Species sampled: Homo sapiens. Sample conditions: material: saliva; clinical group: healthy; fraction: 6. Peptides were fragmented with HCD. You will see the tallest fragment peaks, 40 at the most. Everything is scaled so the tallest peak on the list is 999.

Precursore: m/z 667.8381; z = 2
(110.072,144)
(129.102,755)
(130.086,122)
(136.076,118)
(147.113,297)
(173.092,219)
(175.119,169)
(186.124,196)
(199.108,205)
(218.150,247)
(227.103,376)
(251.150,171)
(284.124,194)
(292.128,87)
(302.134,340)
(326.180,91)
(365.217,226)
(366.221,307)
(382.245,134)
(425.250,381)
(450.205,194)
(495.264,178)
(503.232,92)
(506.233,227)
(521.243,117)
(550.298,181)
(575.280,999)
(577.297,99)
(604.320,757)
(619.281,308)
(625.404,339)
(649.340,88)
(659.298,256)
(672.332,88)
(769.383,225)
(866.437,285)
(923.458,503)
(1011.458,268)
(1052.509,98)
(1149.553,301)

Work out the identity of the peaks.
129.102 [y1-H2O], 130.086 [y1-NH3], 147.113 [y1], 186.124 [b2], 284.124 [PQ(deam)G internal], 575.280 [y5], 672.332 [y6], 769.383 [y7], 866.437 [y8], 923.458 [y9], 1052.509 [y10], 1149.553 [y11]

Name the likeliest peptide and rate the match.
GKPQ(deam)GPPPQEGNK - 0.99

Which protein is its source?
Basic salivary proline-rich protein 3 (PRB3, Q04118), residues 286 to 298.